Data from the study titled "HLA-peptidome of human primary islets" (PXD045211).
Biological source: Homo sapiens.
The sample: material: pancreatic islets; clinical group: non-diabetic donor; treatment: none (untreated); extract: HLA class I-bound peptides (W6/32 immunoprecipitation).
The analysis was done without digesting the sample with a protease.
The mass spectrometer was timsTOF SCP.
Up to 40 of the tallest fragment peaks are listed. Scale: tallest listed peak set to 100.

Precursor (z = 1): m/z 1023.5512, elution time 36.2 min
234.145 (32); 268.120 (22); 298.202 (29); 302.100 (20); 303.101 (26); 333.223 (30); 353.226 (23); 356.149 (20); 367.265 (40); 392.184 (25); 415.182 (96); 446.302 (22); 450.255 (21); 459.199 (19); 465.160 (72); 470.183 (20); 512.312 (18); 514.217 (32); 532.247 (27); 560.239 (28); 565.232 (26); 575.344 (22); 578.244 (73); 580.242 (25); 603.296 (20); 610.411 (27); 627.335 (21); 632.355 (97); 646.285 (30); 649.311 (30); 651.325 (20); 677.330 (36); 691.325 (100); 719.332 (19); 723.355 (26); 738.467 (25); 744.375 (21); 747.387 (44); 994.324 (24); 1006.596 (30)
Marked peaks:
y2 234.145
y3 333.223
y4 446.302
y5 575.344
y6 632.355
y7 747.387
b3 392.184
b5 578.244
b6 691.325
b5-H2O 560.239
int DGE 302.100
int DGEL 415.182
int YDGE 465.160
What it could be: {"IYDGELVSK": "99%"}
PTMs: none; Elemental formula: C46H74N10O16; Matched intensity: 49%; Bond coverage: 6 of 8; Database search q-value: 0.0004; Order taken from the database: I1-Y2, S8-K9